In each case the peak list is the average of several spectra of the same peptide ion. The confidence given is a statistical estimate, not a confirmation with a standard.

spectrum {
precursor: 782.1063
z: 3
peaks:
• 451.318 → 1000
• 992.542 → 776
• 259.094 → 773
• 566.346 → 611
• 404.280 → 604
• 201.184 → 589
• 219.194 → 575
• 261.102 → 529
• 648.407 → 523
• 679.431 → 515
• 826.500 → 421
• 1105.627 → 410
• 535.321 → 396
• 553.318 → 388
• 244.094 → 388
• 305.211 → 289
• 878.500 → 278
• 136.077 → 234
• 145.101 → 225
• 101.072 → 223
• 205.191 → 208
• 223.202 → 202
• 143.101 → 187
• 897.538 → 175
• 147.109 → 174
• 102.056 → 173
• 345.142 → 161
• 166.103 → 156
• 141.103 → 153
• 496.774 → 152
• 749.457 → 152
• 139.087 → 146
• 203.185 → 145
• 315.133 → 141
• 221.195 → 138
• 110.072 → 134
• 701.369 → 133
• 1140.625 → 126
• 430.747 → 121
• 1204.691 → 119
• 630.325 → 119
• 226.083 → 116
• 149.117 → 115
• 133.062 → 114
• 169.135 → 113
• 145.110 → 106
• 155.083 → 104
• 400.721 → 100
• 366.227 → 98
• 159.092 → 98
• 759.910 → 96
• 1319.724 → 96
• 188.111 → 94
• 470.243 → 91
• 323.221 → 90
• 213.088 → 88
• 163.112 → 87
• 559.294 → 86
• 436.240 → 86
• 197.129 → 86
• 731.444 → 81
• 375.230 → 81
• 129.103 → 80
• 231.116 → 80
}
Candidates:
* [+304.2054]-VMITENLVDQAFLDK[+304.2054], secure
Intensity explained: 51% | Cleavages seen: 14 of 14 | Source protein: Dimethyl sulfoxide reductase DmsA (dmsA, P18775)
Peak assignments: 451.318: y1; 992.542: b6; 566.346: y2; 404.280: b1; 648.407: b3; 679.431: y3; 826.500: y4; 1105.627: b7; 535.321: b2; 244.094: int EN; 305.211: whole tag; 878.500: b5; 101.072: imm Q; 897.538: y5; 102.056: imm E; 345.142: int TEN; 749.457: b4; 315.133: int DQA; 1140.625: y7; 1204.691: b8; 226.083: int EN-H2O; 1319.724: b9; 731.444: b4-H2O

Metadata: Sample: Escherichia coli. Peptide fragmentation: HCD.